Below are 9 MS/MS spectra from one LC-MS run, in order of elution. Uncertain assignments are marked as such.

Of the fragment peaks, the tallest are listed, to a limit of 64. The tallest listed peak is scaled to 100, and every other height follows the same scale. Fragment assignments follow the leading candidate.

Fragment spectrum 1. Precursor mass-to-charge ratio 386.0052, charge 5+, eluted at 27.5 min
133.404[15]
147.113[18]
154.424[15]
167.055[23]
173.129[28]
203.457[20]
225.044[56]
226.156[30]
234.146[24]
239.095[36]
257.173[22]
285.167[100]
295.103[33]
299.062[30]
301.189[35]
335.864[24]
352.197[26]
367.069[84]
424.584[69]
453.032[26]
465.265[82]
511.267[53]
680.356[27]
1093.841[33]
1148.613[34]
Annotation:
| m/z | ion |
|---|---|
| 147.113 | y1 |
| 301.189 | y3 |
| 285.167 | b2 |
| 511.267 | b4 |
| 680.356 | b11(2+) |
| 257.173 | a2 |
Leading candidate: (+57.02)-RAPEPKPEFHIHEPGK (less likely, 35%)

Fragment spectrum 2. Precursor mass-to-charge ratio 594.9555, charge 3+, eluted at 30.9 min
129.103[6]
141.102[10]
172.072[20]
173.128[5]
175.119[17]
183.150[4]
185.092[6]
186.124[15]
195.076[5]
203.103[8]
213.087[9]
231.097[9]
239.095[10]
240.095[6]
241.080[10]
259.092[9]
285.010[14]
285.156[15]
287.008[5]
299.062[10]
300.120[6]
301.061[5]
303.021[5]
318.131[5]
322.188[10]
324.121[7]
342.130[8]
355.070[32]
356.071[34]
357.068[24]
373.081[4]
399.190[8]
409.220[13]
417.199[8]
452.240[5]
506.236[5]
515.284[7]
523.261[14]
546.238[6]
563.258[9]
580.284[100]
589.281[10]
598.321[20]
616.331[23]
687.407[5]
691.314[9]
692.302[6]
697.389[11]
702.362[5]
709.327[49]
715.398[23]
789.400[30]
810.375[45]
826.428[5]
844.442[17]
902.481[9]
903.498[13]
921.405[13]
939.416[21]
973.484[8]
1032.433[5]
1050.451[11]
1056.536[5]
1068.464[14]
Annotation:
| m/z | ion |
|---|---|
| 175.119 | y1 |
| 322.188 | y2 |
| 409.220 | y3 |
| 523.261 | y4 |
| 580.284 | y5 |
| 709.327 | y6 |
| 810.375 | y7 |
| 939.416 | y8 |
| 1068.464 | y9 |
| 186.124 | b1 |
| 515.284 | b4 |
| 616.331 | b5 |
| 715.398 | b6 |
| 844.442 | b7 |
| 973.484 | b8 |
| 506.236 | y4-17 |
| 563.258 | y5-17 |
| 691.314 | y6-18 |
| 692.302 | y6-17 |
| 921.405 | y8-18 |
| 1050.451 | y9-18 |
| 141.102 | b2-18(2+) |
| 598.321 | b5-18 |
| 697.389 | b6-18 |
| 826.428 | b7-18 |
| 687.407 | a6 |
| 589.281 | precursor-17(3+) |
| 172.072 | int. GN |
| 203.103 | int. ET-28 |
| 213.087 | int. ET-18 |
| 231.097 | int. ET |
| 241.080 | int. EE-18 |
| 259.092 | int. EE |
| 300.120 | int. SET-18 |
| 318.131 | int. SET |
| 417.199 | int. SETV |
Leading candidate: (+57.02)-KLSETVEETEGNSFR (highly likely, 85%)
Calculated mass: 1781.8432 Da
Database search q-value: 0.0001

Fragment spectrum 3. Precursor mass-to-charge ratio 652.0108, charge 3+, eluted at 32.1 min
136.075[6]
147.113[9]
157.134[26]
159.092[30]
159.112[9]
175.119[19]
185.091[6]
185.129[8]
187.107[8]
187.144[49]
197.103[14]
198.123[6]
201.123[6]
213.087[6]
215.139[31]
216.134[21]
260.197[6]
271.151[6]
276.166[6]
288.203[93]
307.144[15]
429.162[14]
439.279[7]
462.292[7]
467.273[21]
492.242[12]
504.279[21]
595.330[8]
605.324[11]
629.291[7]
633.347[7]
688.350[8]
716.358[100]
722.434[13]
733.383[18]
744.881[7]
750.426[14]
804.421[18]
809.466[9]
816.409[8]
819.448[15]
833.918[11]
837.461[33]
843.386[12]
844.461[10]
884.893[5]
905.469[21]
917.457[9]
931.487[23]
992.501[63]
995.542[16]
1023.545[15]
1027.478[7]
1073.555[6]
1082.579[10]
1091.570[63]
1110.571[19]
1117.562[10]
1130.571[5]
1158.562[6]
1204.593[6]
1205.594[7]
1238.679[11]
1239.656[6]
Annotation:
| m/z | ion |
|---|---|
| 175.119 | y1 |
| 288.203 | y2 |
| 504.279 | y4 |
| 716.358 | y6 |
| 844.461 | y7 |
| 931.487 | y8 |
| 1117.562 | y9 |
| 1204.593 | y10 |
| 271.151 | b2 |
| 467.273 | b4 |
| 750.426 | b7 |
| 837.461 | b8 |
| 1023.545 | b9 |
| 1110.571 | b10 |
| 1238.679 | b11 |
| 833.918 | b15(2+) |
| 633.347 | b6-18 |
| 819.448 | b8-18 |
| 439.279 | a4 |
| 722.434 | a7 |
| 809.466 | a8 |
| 995.542 | a9 |
| 1082.579 | a10 |
| 159.112 | int. SV-28 |
| 185.091 | int. PS |
| 187.107 | int. SV |
| 198.123 | int. SK-18 |
| 213.087 | int. PD |
| 216.134 | int. SK |
| 429.162 | int. PDTD |
| 159.092 | imm(W) |
| 1205.594 | y10 13C |
Leading candidate: (+57.02)-GRPVPSVSWSKPDTDLR (about even, 50%)

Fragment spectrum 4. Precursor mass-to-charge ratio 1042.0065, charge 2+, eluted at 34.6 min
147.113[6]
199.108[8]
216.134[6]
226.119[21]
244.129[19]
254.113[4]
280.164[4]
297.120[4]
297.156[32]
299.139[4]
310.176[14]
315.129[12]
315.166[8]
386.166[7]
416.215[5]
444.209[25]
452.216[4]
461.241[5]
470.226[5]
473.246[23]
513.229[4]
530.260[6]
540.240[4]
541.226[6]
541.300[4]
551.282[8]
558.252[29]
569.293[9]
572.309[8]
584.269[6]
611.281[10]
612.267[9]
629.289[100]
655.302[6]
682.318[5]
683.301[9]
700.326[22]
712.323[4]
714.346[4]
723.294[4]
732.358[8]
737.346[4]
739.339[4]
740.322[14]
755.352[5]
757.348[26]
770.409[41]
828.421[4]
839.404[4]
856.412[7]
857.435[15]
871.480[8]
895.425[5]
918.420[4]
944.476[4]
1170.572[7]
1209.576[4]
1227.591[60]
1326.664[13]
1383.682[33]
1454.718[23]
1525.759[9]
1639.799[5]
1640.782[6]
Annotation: nothing assigned
Leading candidate: no confident match

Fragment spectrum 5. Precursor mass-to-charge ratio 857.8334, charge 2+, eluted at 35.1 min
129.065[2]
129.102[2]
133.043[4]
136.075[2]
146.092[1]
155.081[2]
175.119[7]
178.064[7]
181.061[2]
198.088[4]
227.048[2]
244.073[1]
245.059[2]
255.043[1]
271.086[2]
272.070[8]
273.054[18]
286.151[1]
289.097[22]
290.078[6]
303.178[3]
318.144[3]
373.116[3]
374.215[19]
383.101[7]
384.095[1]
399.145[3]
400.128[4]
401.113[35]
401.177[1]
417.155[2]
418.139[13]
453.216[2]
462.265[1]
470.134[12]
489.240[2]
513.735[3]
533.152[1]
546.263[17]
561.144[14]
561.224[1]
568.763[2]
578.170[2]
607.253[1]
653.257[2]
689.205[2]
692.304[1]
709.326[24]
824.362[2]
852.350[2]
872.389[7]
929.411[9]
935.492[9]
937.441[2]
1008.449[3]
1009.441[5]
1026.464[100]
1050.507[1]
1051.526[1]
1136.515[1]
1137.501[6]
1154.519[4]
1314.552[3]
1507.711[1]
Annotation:
| m/z | ion |
|---|---|
| 175.119 | y1 |
| 303.178 | y2 |
| 374.215 | y3 |
| 489.240 | y4 |
| 546.263 | y5 |
| 709.326 | y6 |
| 872.389 | y7 |
| 929.411 | y8 |
| 1026.464 | y9 |
| 513.735 | y9(2+) |
| 1154.519 | y10 |
| 1314.552 | y11 |
| 290.078 | b2 |
| 401.113 | b3 |
| 561.144 | b4 |
| 689.205 | b5 |
| 286.151 | y2-17 |
| 692.304 | y6-17 |
| 1008.449 | y9-18 |
| 1009.441 | y9-17 |
| 1136.515 | y10-18 |
| 1137.501 | y10-17 |
| 568.763 | y10-18(2+) |
| 272.070 | b2-18 |
| 383.101 | b3-18 |
| 133.043 | a1 |
| 373.116 | a3 |
| 533.152 | a4 |
| 155.081 | int. PG |
| 289.097 | int. C(+57.02)Q |
| 318.144 | int. PGY |
| 400.128 | int. Q(-17.03)C(+57.02)Q |
| 653.257 | int. PGYYGD |
| 136.075 | imm(Y) |
Leading candidate: C(+57.02)EQ(-17.03)C(+57.02)QPGYYGDAQR (more likely than not, 70%)

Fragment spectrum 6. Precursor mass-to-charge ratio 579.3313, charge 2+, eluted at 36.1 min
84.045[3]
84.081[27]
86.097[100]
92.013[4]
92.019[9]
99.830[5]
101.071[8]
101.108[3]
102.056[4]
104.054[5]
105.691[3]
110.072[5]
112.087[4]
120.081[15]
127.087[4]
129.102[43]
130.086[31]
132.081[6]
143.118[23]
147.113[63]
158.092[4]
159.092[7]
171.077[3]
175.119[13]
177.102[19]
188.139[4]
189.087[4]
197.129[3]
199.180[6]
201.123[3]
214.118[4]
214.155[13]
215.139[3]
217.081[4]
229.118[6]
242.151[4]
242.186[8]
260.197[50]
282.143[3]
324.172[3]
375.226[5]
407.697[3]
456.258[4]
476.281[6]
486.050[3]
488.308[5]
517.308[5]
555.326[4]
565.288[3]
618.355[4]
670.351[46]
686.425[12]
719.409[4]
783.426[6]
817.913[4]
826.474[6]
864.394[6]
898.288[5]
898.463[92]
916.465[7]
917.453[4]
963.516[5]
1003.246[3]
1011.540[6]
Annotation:
| m/z | ion |
|---|---|
| 147.113 | y1 |
| 260.197 | y2 |
| 375.226 | y3 |
| 488.308 | y4 |
| 456.258 | b3 |
| 555.326 | b4 |
| 670.351 | b5 |
| 898.463 | b7 |
| 1011.540 | b8 |
| 129.102 | y1-18 |
| 130.086 | y1-17 |
| 242.186 | y2-18 |
| 201.123 | int. EV-28 |
| 229.118 | int. EV |
| 84.045 | imm(E-18) |
| 84.081 | imm(K-17) |
| 86.097 | imm(L/I) |
| 101.108 | imm(K) |
| 102.056 | imm(E) |
| 112.087 | imm(R-17) |
Leading candidate: (+57.02)-RLEVDIDIK (about even, 55%) or RLE(+57.02)VDIDIK (less likely, 5%)

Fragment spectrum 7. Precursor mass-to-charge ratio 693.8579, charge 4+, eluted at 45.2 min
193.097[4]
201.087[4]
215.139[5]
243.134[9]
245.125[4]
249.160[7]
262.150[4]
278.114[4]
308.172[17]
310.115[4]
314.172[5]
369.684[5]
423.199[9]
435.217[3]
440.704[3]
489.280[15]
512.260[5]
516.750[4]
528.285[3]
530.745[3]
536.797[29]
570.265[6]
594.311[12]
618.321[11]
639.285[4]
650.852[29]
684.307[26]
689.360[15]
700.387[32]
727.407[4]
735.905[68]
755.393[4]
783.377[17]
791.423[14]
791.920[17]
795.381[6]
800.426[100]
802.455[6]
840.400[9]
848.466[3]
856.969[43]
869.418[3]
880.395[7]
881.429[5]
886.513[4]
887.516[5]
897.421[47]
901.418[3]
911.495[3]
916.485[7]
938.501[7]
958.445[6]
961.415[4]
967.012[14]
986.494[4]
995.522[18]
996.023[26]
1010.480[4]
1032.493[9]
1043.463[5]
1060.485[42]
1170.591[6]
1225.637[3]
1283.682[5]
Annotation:
| m/z | ion |
|---|---|
| 262.150 | y2 |
| 489.280 | y4 |
| 618.321 | y5 |
| 689.360 | y6 |
| 916.485 | y8 |
| 536.797 | y9(2+) |
| 594.311 | y10(2+) |
| 650.852 | y11(2+) |
| 700.387 | y12(2+) |
| 735.905 | y13(2+) |
| 800.426 | y14(2+) |
| 856.969 | y15(2+) |
| 938.501 | y16(2+) |
| 967.012 | y17(2+) |
| 995.522 | y18(2+) |
| 308.172 | b2 |
| 423.199 | b3 |
| 570.265 | b4 |
| 684.307 | b5 |
| 783.377 | b6 |
| 840.400 | b7 |
| 897.421 | b8 |
| 1060.485 | b9 |
| 530.745 | b9(2+) |
| 245.125 | y2-17 |
| 528.285 | y9-17(2+) |
| 1170.591 | y10-17 |
| 1283.682 | y11-17 |
| 791.423 | y14-18(2+) |
| 791.920 | y14-17(2+) |
| 880.395 | b8-17 |
| 440.704 | b8-17(2+) |
| 1043.463 | b9-17 |
| 1032.493 | a9 |
| 201.087 | int. EA |
| 215.139 | int. IE-28 |
| 243.134 | int. IE |
| 278.114 | int. GGY |
| 314.172 | int. IEA |
| 996.023 | y18(2+) 13C |
Leading candidate: (+57.02)-LHDFNVGGYIEAVLDRNLAENISR (more likely than not, 70%)

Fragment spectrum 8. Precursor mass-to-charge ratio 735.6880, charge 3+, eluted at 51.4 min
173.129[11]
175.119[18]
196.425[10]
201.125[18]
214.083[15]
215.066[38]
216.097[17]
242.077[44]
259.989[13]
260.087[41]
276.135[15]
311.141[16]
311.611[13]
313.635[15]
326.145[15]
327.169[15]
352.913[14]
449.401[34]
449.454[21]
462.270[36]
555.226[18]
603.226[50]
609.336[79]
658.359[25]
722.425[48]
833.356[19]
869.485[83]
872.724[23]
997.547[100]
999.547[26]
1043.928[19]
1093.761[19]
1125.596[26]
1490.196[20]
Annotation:
| m/z | ion |
|---|---|
| 175.119 | y1 |
| 462.270 | y4 |
| 609.336 | y5 |
| 722.425 | y6 |
| 869.485 | y7 |
| 997.547 | y9 |
| 1125.596 | y10 |
| 260.087 | b3 |
| 603.226 | b6 |
| 242.077 | b3-18 |
| 173.129 | int. SL-28 |
| 201.125 | int. SL |
| 216.097 | int. NT |
| 276.135 | int. GAF |
Leading candidate: GDSLDDYVNTQGAFLFSLSR (highly likely, 90%)
Calculated mass: 2204.0386 Da
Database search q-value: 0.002
Cleavage: one end was not made by the enzyme

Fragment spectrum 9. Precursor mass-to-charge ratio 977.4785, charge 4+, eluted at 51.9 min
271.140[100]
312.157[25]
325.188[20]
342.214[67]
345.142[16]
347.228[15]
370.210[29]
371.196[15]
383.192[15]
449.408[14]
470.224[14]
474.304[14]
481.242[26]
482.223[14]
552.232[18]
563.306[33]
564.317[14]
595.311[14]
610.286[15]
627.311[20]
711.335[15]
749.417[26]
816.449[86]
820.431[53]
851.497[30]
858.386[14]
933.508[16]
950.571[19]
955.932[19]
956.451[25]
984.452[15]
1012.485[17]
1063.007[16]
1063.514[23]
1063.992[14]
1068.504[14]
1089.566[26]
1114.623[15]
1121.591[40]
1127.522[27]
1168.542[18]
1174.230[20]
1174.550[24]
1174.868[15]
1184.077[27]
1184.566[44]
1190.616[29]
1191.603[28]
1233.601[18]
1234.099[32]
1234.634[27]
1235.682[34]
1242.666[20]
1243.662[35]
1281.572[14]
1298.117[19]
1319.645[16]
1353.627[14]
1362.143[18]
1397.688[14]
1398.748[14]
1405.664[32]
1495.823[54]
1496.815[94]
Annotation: nothing assigned
Leading candidate: no confident match

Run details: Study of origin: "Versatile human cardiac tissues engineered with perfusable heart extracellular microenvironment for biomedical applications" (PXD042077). Origin (species): Sus scrofa domesticus. Decellularized porcine heart extracellular matrix (HEM) hydrogel, used as a scaffold for engineered human cardiac tissues, was profiled by bottom-up proteomics. The design tests reproducibility across production batches from one donor (A#1–A#3) and across different donor hearts (A, B, C). Sample details: material: decellularized heart extracellular matrix hydrogel. Proteins were subjected to digestion with trypsin. Note that the data were acquired on Q Exactive HF with HCD fragmentation.